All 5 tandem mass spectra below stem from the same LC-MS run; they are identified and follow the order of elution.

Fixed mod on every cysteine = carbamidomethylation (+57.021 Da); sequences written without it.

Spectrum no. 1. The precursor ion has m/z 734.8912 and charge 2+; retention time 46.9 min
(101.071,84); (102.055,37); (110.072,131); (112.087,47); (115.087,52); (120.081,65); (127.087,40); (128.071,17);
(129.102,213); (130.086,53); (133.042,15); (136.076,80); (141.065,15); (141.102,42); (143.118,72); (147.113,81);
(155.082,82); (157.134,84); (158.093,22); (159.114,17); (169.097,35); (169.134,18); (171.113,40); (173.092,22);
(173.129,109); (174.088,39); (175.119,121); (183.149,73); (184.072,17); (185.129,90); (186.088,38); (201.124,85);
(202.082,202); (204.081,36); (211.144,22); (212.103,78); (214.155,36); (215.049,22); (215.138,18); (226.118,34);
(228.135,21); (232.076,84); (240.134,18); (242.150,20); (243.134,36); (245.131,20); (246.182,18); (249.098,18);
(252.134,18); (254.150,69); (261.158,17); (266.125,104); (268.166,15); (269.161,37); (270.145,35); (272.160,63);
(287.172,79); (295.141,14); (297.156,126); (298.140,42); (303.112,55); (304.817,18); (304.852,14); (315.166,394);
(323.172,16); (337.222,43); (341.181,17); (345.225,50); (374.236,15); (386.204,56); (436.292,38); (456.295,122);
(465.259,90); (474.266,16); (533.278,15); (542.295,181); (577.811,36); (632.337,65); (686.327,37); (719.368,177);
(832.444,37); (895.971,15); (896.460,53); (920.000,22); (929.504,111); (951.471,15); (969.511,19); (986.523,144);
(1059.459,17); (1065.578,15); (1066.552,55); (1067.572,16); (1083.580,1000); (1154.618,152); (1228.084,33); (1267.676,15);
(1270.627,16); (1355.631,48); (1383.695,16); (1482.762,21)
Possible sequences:
1. NSLAPGPISGTEGLR, probability 0.99
Interpreted peaks: {"1083.580": "y11", "315.166": "b3", "202.082": "b2", "542.295": "y11++", "719.368": "y7", "1154.618": "y12", "986.523": "y10", "297.156": "b3-H2O", "175.119": "y1", "929.504": "y9", "173.129": "int. SL-CO", "465.259": "y9++", "185.129": "int. LA", "201.124": "int. SL", "157.134": "int. LA-CO", "155.082": "int. PG", "287.172": "a3", "183.149": "int. PI-CO", "143.118": "int. GL-CO", "254.150": "int. SLA-H2O", "632.337": "y6", "272.160": "int. SLA", "386.204": "b4", "1066.552": "y11-NH3", "345.225": "y3", "112.087": "R-NH3 immonium", "141.102": "int. AP-CO", "298.140": "b3-NH3", "127.087": "int. PG-CO", "171.113": "int. GL", "174.088": "a2", "102.055": "E immonium", "577.811": "y12++", "169.097": "int. AP", "226.118": "int. APG", "158.093": "y1-NH3", "211.144": "int. PI", "252.134": "int. PGP", "184.072": "b2-H2O", "474.266": "y4", "323.172": "int. APGP", "268.166": "int. GPI", "1065.578": "y11-H2O"}

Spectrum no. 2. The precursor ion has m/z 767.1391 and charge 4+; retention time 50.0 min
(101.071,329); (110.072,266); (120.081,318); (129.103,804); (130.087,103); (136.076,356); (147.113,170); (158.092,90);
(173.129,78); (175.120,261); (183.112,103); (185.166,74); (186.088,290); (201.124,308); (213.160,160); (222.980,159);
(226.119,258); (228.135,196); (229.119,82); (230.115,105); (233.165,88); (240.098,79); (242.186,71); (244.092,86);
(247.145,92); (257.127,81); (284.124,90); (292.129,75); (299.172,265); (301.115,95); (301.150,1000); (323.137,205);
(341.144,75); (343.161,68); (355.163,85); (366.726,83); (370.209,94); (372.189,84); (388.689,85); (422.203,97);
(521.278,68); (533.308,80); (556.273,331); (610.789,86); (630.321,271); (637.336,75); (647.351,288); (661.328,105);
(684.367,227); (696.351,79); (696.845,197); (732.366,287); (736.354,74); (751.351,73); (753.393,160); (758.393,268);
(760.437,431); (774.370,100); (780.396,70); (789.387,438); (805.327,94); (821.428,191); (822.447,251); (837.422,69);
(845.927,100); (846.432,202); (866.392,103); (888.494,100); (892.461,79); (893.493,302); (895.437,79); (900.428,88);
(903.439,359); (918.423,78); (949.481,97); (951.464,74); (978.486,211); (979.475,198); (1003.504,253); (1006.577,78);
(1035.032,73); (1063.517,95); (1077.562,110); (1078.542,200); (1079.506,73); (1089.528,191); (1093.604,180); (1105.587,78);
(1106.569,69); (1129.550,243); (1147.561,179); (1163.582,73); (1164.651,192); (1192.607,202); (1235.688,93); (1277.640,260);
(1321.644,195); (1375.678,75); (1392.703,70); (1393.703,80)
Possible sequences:
1. KIYQNIQDGSLDLNAAESGVQHKPSAPQG, probability 0.99
Interpreted peaks: {"301.150": "y3", "789.387": "y16++", "760.437": "b6", "903.439": "y18++", "136.076": "Y immonium", "556.273": "y6", "101.071": "Q immonium", "201.124": "int. SL", "186.088": "y2-H2O", "647.351": "b5", "732.366": "y15++", "630.321": "b5-NH3", "110.072": "H immonium", "299.172": "int. LNA", "226.119": "int. PQ", "1003.504": "b8", "1129.550": "b10-H2O", "684.367": "y7", "846.432": "y17++ iso1", "1192.607": "y12", "696.845": "y14++", "228.135": "int. NI", "1321.644": "y13", "821.428": "y8", "1089.528": "y22++", "1147.561": "b10", "661.328": "y13++", "183.112": "int. SL-H2O", "845.927": "y17++", "888.494": "b7", "949.481": "y9", "301.115": "int. QDG", "370.209": "int. LNAA", "284.124": "y3-NH3", "244.092": "int. QD", "355.163": "y4-NH3", "372.189": "y4", "229.119": "int. LD", "257.127": "int. NAA", "533.308": "b4", "1393.703": "y14 iso1", "1105.587": "y11", "173.129": "int. SL-CO", "292.129": "int. YQ", "1375.678": "b12", "951.464": "y19-NH3++", "242.186": "b2", "1392.703": "y14", "837.422": "b15++", "343.161": "int. DLN"}

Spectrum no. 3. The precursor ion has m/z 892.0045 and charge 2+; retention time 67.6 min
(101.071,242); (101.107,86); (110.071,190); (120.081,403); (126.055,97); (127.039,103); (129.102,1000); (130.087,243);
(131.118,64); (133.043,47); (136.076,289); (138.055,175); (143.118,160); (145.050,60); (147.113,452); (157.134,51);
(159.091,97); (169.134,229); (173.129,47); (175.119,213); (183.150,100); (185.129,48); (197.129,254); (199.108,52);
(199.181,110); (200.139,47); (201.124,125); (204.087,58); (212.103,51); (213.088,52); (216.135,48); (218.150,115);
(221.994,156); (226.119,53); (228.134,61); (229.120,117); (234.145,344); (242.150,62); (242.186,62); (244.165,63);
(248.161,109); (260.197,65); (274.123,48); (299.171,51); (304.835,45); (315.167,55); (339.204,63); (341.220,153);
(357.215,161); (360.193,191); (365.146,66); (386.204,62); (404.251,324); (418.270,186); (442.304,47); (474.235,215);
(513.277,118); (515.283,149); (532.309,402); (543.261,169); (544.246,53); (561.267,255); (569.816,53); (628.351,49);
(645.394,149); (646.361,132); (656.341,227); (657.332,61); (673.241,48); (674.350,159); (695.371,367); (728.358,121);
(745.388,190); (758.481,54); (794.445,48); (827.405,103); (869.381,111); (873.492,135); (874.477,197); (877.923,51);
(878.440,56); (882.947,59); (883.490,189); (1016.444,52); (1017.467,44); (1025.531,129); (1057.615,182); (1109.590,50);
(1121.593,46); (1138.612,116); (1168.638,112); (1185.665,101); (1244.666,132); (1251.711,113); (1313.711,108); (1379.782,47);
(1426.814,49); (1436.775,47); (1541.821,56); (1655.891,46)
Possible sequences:
1. KLDLQQGQNLLQGLSK, probability 0.99
Interpreted peaks: {"129.102": "y1-H2O", "147.113": "y1", "532.309": "y5", "234.145": "y2", "404.251": "y4", "130.087": "y1-NH3", "101.071": "Q immonium", "883.490": "precursor-NH3++", "1057.615": "y10", "357.215": "b3", "341.220": "int. NLL", "515.283": "y5-NH3", "645.394": "y6", "1025.531": "b9", "513.277": "b9++", "1138.612": "b10", "1251.711": "b11", "1168.638": "y11-NH3", "1313.711": "y12", "1185.665": "y11", "101.107": "a1", "339.204": "b3-H2O", "386.204": "int. QGLS", "242.186": "b2", "1541.821": "y14", "758.481": "y7", "569.816": "b10++", "299.171": "int. LQG", "1426.814": "y13", "216.135": "y2-H2O", "1379.782": "b12", "1436.775": "b13", "1121.593": "b10-NH3"}

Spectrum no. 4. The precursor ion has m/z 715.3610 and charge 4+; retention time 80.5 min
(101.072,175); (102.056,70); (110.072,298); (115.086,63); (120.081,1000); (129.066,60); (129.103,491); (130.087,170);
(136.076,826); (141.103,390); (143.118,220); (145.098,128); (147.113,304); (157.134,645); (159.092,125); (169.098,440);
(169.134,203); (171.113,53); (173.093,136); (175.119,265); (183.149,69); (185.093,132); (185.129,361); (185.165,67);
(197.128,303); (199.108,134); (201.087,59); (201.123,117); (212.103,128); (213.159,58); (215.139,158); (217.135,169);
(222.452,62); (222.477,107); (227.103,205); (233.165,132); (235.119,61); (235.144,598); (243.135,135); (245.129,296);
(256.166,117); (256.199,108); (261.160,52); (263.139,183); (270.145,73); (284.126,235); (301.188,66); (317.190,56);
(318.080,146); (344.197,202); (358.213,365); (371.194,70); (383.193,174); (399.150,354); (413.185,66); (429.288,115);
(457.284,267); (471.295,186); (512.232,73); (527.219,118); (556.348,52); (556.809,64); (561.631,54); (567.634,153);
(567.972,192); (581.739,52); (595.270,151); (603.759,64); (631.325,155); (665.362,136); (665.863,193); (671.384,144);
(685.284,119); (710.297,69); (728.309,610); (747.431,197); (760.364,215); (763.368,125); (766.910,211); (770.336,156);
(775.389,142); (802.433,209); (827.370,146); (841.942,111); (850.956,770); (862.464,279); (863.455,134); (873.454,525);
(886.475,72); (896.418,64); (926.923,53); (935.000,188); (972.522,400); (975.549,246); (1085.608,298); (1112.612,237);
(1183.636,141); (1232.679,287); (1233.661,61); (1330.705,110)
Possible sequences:
1. YVPADDLTDPAPATTFAHLDATTVLSR, probability 0.99
Interpreted peaks: {"120.081": "F immonium", "136.076": "Y immonium", "850.956": "y16++", "235.144": "a2", "358.213": "y3-NH3", "399.150": "int. PADD", "110.072": "H immonium", "245.129": "b2-H2O", "862.464": "y8", "457.284": "y4-NH3", "175.119": "y1", "975.549": "y9", "1112.612": "y10", "284.126": "int. PAD", "766.910": "y14++", "802.433": "y15++", "747.431": "y7", "665.863": "y12++", "567.972": "y16+++ iso1", "935.000": "y18++", "263.139": "b2", "383.193": "int. VPAD", "567.634": "y16+++", "1183.636": "y11", "841.942": "y16-H2O++", "1330.705": "y12", "270.145": "int. PAT", "886.475": "y17++", "371.194": "int. PATT", "556.809": "y10++"}

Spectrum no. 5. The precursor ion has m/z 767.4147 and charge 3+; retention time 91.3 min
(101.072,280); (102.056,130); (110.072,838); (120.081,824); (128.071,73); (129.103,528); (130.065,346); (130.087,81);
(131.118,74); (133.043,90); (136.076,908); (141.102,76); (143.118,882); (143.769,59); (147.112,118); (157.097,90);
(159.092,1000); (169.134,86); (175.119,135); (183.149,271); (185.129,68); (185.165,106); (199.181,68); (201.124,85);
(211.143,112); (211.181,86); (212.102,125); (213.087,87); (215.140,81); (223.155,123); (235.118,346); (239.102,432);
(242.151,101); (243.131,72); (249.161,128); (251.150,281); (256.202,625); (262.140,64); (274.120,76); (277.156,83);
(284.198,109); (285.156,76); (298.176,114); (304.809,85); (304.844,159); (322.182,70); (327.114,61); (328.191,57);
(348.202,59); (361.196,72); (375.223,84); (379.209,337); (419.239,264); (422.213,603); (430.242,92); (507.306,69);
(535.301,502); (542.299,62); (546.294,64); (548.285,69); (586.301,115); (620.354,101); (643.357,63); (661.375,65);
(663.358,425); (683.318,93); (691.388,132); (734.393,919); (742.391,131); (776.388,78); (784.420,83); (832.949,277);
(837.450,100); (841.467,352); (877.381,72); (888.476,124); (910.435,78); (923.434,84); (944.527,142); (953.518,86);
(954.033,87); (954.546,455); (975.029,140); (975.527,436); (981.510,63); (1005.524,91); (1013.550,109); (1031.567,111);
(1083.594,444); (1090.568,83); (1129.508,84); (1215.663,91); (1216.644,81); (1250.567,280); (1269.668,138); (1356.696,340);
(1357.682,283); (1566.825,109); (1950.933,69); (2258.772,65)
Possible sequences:
1. (+43.01)-LQHIQAPLSWELVRPHIYG, probability 0.99
Interpreted peaks: {"159.092": "W immonium", "734.393": "b6", "136.076": "Y immonium", "110.072": "H immonium", "422.213": "b3", "129.103": "a1", "535.301": "b4", "954.546": "y8", "1083.594": "y9", "239.102": "y2", "663.358": "b5", "841.467": "y7", "235.118": "int. PH", "1356.696": "y11", "379.209": "int. QHI", "251.150": "int. HI", "101.072": "Q immonium", "183.149": "int. PL-CO", "944.527": "b8", "975.029": "b16++", "1269.668": "y10", "742.391": "y6", "102.056": "E immonium", "249.161": "int. IY-CO", "223.155": "int. HI-CO", "586.301": "y5", "298.176": "int. PLS", "211.143": "int. PL", "1031.567": "b9", "1566.825": "y13", "1013.550": "b9-H2O", "242.151": "int. IQ", "157.097": "b1", "201.124": "int. LS", "277.156": "int. IY", "215.140": "int. EL-CO", "274.120": "int. SW", "285.156": "b2", "243.131": "int. EL", "507.306": "a4", "542.299": "y9++", "348.202": "int. PHI"}

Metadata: This one is from Homo sapiens. Conditions of this sample: material: liver tissue; method: LC-MS/MS, Q Exactive HF. Precursor fragmentation: HCD.